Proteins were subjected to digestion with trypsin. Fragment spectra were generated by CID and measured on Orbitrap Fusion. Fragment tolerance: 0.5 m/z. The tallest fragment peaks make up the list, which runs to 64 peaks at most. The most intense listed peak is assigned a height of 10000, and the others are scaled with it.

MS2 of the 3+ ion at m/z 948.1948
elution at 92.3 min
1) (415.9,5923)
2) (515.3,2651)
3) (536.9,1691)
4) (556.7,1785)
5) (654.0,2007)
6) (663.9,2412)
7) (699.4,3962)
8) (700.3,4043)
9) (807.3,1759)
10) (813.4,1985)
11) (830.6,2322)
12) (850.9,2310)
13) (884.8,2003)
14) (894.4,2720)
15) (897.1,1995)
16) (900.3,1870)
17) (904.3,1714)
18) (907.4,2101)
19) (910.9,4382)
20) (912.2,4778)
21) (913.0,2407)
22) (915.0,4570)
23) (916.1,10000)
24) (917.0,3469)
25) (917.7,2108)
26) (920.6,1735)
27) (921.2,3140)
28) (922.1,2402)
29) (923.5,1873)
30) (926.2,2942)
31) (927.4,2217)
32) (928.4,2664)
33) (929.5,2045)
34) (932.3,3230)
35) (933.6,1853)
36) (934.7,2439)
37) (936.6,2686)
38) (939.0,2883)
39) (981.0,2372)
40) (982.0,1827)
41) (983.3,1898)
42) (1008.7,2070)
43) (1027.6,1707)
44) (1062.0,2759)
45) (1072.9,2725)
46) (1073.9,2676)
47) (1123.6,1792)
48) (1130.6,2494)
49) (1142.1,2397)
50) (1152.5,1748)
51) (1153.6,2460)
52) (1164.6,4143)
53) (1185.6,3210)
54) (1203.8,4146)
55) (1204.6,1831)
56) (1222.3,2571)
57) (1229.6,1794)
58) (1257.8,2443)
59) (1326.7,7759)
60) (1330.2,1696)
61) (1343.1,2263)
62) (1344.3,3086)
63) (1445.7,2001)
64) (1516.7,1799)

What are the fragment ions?
830.6 y3 +K(+229.16)PK(+229.16) | 415.9 y3++ | 1326.7 y8 | 663.9 y8++ | 699.4 y9++ +A | 921.2 y13++ | 1164.6 y18++ | 1222.3 y19++ +D | 1257.8 y20++ +A | 515.3 b3 +(+229.16)-VAD | 700.3 b5 +GQ | 813.4 b6 +I | 900.3 b7 +S | 1445.7 b12 | 1516.7 b13 +A | 1185.6 b19++ | 807.3 b14++ or y11++ | 1130.6 y6 or b9 | 1229.6 y7 or b10

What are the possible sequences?
(+229.16)-VADGQISTEVSEAPVANDK(+229.16)PK(+229.16) - 0.99

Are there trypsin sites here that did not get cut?
Missed cleavages: none.

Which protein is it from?
Sodium- and chloride-dependent GABA transporter 1 (SLC6A1, P30531), residues 8 to 28.

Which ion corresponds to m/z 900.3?
Peak m/z 900.3 -> b7: the first 7 residues (VADGQIS), charge 1+.